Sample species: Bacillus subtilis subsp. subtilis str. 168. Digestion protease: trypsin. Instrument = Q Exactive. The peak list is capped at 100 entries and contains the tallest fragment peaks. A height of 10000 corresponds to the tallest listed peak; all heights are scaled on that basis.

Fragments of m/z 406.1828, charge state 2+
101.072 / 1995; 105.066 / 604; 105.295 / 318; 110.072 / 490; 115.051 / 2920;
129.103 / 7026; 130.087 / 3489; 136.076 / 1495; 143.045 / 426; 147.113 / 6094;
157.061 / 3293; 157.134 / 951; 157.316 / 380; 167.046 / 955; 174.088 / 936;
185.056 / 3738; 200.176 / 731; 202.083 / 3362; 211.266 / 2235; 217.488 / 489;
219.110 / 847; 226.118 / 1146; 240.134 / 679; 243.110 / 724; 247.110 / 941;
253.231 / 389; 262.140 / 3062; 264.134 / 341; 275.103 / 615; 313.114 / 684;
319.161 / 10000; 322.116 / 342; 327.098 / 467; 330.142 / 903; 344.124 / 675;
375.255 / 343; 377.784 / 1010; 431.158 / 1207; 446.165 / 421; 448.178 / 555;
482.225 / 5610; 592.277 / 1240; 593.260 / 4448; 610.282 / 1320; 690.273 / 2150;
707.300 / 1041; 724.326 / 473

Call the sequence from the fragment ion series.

Precursor m/z = 406.1828, charge = 2+, neutral mass = 810.351 Da.

y series, reading in from the C-terminus, initial value water plus a proton (19.018):
y1 147.113: +128.095 = K
y2 262.140: +115.027 = D
y3 319.161: +57.021 = G
y4 482.225: +163.064 = Y
y5 610.282: +128.057 = Q
y6 724.326: +114.044 = N
Interval from the last y ion to the full peptide (MH+): 87.03 = S

With a proton (1.007) as the starting point, the b ladder from the N-terminus reads:
b2 202.083: +201.076 = a gap (could be N + S, in either order)
b3 330.142: +128.059 = Q

SNQYGDK, calculated mass 810.351 Da, is the peptide that was matched.

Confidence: almost certain, 99%
Matched peaks: 101.072 (imm(Q)), 129.103 (y1-H2O), 130.087 (y1-NH3), 136.076 (imm(Y)), 147.113 (y1), 174.088 (a2), 185.056 (b2-NH3), 202.083 (b2), 243.110 (int NQ), 262.140 (y2), 313.114 (b3-NH3), 319.161 (y3), 330.142 (b3), 482.225 (y4), 592.277 (y5-H2O), 593.260 (y5-NH3), 610.282 (y5), 707.300 (y6-NH3), 724.326 (y6)